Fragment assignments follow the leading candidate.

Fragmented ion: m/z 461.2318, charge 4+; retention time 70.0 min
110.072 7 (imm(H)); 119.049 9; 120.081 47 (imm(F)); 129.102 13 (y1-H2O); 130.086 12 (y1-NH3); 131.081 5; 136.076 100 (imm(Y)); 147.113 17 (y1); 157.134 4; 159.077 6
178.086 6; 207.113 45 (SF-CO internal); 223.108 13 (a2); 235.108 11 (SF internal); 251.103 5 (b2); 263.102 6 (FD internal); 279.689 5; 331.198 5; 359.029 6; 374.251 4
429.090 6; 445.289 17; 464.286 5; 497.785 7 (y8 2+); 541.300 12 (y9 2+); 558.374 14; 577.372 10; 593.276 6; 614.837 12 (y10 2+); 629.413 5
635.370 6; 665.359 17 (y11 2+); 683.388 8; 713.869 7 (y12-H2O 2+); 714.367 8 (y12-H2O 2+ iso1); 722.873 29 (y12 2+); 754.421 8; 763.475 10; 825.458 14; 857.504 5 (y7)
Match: YSFDTFSHQRPCLLK, probability 99%
Modified residues: none; Chemical formula: C84H124N22O23S; Calculated monoisotopic mass: 1840.8930 Da; Intensity explained: 70%; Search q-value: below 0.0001; Neutral mass: 1840.898 Da

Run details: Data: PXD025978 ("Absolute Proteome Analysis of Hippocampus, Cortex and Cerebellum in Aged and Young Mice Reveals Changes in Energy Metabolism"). The sample is from Mus musculus. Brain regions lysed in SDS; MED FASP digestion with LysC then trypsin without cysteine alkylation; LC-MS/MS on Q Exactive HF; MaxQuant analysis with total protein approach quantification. Sample conditions: strain: C57BL/10J; extract: SDS lysate, MED FASP LysC and trypsin digest. Proteins were subjected to digestion with trypsin. Instrument: Q Exactive HF (fragmentation by HCD).